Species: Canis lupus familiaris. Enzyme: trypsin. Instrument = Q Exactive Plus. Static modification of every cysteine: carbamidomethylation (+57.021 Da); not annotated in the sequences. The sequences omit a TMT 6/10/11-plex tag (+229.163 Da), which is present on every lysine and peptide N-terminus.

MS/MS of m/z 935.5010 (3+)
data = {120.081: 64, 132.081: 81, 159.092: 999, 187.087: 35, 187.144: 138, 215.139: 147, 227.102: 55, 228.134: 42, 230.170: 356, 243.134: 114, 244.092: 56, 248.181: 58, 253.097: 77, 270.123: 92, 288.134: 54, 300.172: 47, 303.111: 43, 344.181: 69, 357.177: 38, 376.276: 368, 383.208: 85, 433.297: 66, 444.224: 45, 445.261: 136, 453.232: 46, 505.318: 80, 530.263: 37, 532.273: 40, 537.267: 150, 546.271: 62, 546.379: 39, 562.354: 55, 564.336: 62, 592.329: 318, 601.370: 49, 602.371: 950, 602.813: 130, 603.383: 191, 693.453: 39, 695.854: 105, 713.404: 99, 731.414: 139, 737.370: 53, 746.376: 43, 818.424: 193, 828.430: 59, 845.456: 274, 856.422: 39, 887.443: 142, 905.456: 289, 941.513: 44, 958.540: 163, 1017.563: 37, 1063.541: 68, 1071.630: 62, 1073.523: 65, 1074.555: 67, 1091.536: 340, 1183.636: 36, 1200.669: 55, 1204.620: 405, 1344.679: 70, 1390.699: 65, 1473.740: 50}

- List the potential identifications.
  * SQFPESWLWTIEILNEPEK (confidence 99%)

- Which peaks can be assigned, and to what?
  376.276 = y1 | 505.318 = y2 | 602.371 = y3 | 731.414 = y4 | 845.456 = y5 | 958.540 = y6 | 1071.630 = y7 | 1200.669 = y8 | 445.261 = b2 | 592.329 = b3 | 818.424 = b5 | 905.456 = b6 | 1091.536 = b7 | 1204.620 = b8 | 1390.699 = b9 | 713.404 = y4-H2O | 828.430 = y5-NH3 | 941.513 = y6-NH3 | 1183.636 = y8-NH3 | 887.443 = b6-H2O | 1073.523 = b7-H2O | 1473.740 = b10-H2O | 564.336 = a3 | 1063.541 = a7 | 187.144 = internal TI-CO | 215.139 = internal TI | 227.102 = internal PE | 228.134 = internal LN | 243.134 = internal IE | 244.092 = internal NE | 270.123 = internal WT-H2O | 288.134 = internal WT | 300.172 = internal WL | 344.181 = internal TIE | 357.177 = internal LNE | 530.263 = internal WTIE | 120.081 = imm. F | 159.092 = imm. W | 230.170 = intact tag

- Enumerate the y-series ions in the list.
  y1, y2, y3, y4, y5, y6, y7 and y8.

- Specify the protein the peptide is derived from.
  Complement C3 (C3, A0A8C0NYP3), residues 815 to 833.

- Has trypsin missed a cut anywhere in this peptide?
  No missed sites.

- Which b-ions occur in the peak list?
  b2, b3, b5, b6, b7, b8 and b9.